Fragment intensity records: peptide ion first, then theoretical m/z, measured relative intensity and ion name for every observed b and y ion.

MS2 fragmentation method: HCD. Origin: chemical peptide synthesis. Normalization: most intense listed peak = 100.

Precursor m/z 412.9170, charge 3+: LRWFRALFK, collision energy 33
147.113	75	y1
270.192	11	b2
294.181	41	y2
380.224	83	b5^2+
415.743	70	b6^2+
456.272	6	b3
472.285	100	b7^2+
545.819	40	b8^2+
603.340	10	b4
943.562	9	b7

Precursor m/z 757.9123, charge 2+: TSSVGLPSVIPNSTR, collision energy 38
175.119	6	y1
189.087	3	b2
276.119	1	b3
276.167	1	y2
363.199	2	y3
432.209	2	b5
485.769	1	y9^2+
574.294	25	y5
687.378	9	y6
786.447	4	y7
873.479	6	y8
970.532	100	y9
1083.616	4	y10
1140.637	15	y11

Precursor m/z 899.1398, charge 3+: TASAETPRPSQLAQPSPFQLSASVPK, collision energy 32
147.113	7	y1
173.092	51	b2
244.166	86	y2
260.124	18	b3
331.161	7	b4
343.234	5	y3
430.266	8	y4
460.204	12	b5
488.777	2	y9^2+
501.303	8	y5
537.303	43	y10^2+
561.251	7	b6
563.778	11	b11^2+
580.819	5	y11^2+
588.335	24	y6
620.320	13	b12^2+
629.346	27	y12^2+
655.839	12	b13^2+
701.419	18	y7
719.868	4	b14^2+
814.405	14	b8
829.478	18	y8
976.546	9	y9
1068.084	10	y20^2+
1073.599	50	y10
1118.608	7	y21^2+
1126.549	22	b11
1160.631	14	y11
1183.129	4	y22^2+
1218.648	4	y23^2+
1239.633	21	b12
1257.684	100	y12
1262.164	8	y24^2+
1310.670	43	b13
1385.742	4	y13
1438.729	52	b14
1456.779	2	y14
1622.813	5	b16

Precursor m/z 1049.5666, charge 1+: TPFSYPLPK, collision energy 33
147.113	4	y1
199.108	8	b2
244.166	100	y2
346.176	12	b3
357.250	6	y3
433.208	21	b4
454.302	67	y4
596.271	13	b5
617.366	15	y5
693.324	6	b6
704.398	9	y6
806.408	8	b7
851.466	3	y7
948.519	5	y8

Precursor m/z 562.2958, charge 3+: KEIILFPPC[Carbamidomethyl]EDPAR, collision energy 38
175.119	20	y1
246.156	1	y2
258.145	9	b2
343.209	100	y3
371.229	11	b3
374.158	2	y6^2+
422.685	24	y7^2+
458.236	7	y4
471.211	32	y8^2+
484.313	13	b4
587.278	11	y5
597.397	19	b5
744.465	23	b6
747.309	19	y6
844.362	51	y7
941.415	10	y8

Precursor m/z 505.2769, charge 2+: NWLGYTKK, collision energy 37
147.113	21	y1
275.208	42	y2
301.130	43	b2
355.216	1	y6^2+
376.255	34	y3
414.214	18	b3
432.224	11	b7^2+
448.255	2	y7^2+
539.319	12	y4
596.340	95	y5
709.424	100	y6
895.504	7	y7

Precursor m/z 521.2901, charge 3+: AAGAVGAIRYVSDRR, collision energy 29
143.081	40	b2
166.114	34	y2^2+
175.119	22	y1
200.103	35	b3
271.140	33	b4
331.220	14	y2
370.208	7	b5
476.260	2	y7^2+
515.296	12	b11^2+
532.802	4	y8^2+
533.279	4	y4
568.320	7	y9^2+
596.831	75	y10^2+
632.347	5	y5
646.365	52	y11^2+
681.884	14	y12^2+
694.376	3	b14^2+
710.394	100	y13^2+
745.913	19	y14^2+
1231.643	6	b13

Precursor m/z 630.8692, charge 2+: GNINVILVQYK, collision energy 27
147.113	6	y1
172.072	40	b2
285.156	14	b3
310.176	15	y2
399.199	8	b4
438.235	20	y3
498.267	21	b5
537.303	31	y4
545.337	3	y9^2+
611.351	5	b6
650.387	55	y5
724.435	4	b7
763.471	100	y6
823.504	3	b8
862.540	32	y7
976.583	64	y8
1089.667	8	y9

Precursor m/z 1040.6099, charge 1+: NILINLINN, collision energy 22
228.134	5	b2
247.104	5	y2
341.218	29	b3
360.188	4	y3
454.302	29	b4
473.272	5	y4
568.345	32	b5
587.315	32	y5
681.429	100	b6
700.399	11	y6
794.513	84	b7
813.483	12	y7
908.556	20	b8

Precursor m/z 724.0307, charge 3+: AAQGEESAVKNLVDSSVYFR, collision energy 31
136.074	5	immonium Y
143.081	23	b2
175.119	12	y1
271.140	12	b3
322.187	6	y2
328.162	5	b4
457.204	3	b5
485.251	20	y3
486.243	4	b10^2+
543.265	6	b11^2+
584.319	13	y4
599.807	3	b12^2+
600.306	2	y10^2+
664.354	17	y11^2+
671.351	23	y5
673.279	2	b7
713.888	5	y12^2+
749.407	4	y13^2+
758.383	55	y6
792.923	12	y14^2+
843.384	6	b9
857.444	11	y15^2+
873.410	100	y7
921.965	6	y16^2+
950.476	44	y17^2+
971.479	3	b10
972.479	48	y8
1014.505	6	y18^2+
1050.024	2	y19^2+
1085.563	22	y9
1198.606	4	b12
1199.605	31	y10
1327.700	13	y11
1426.769	3	y12